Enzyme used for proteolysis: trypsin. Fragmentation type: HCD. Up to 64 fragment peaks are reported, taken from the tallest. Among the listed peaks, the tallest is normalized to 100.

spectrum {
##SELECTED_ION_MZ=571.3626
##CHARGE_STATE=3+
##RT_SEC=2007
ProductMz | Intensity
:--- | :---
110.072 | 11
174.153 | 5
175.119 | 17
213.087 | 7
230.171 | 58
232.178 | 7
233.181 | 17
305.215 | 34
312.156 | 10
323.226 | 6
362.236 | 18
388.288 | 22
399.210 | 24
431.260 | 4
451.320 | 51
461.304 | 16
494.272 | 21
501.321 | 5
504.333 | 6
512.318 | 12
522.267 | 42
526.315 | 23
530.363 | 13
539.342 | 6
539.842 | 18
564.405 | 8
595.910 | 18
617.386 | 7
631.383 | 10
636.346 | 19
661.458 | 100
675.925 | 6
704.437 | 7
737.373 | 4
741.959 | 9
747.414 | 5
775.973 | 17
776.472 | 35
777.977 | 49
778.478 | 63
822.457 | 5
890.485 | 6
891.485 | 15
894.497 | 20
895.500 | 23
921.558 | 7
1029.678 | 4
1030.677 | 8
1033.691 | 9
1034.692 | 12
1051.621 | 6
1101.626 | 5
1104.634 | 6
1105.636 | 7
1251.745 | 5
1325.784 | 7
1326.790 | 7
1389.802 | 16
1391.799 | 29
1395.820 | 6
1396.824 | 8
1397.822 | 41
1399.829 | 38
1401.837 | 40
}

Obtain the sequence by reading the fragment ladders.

The precursor's neutral mass is 1711.066 Da, given m/z 571.3626 and charge 3+.

y series, C-terminal residue first, counted from water plus a proton (19.018):
y1 451.320: +432.302 = K(+304.21)
y2 564.405: +113.085 = L/I
y3 661.458: +97.053 = P
Difference between MH+ and the last y ion: 1050.62 = a gap (residues unknown)

b series from the N-terminal end, starting value H+ (1.007):
b1 362.236: +361.229 = G with the terminal +304.21
b2 522.267: +160.031 = C(+57.02)
b4 1051.621: +529.354 = a gap (could be K(+304.21) + P, in either order)
Remainder from the last b ion to MH+ minus water: 642.44 = a gap (residues unknown)

These steps get as far as [TMTpro]-GC[Carbamidomethyl][529.354]PLK[TMTpro], leaving the gaps open. L stands for leucine or isoleucine, which have the same mass.

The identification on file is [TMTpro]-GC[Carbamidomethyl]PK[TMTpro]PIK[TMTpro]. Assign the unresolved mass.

- PK[TMTpro]: calculated 529.355, observed 529.354
The peptide's calculated mass is 1711.064 Da.

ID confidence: highly likely
Identified fragments:
305.22: tag ion
362.24: b1
451.32: y1
494.27: a2
522.27: b2
526.32: b4++
564.41: y2
595.91: y5++
631.38: b6++
661.46: y3
675.93: y6++
1051.62: b4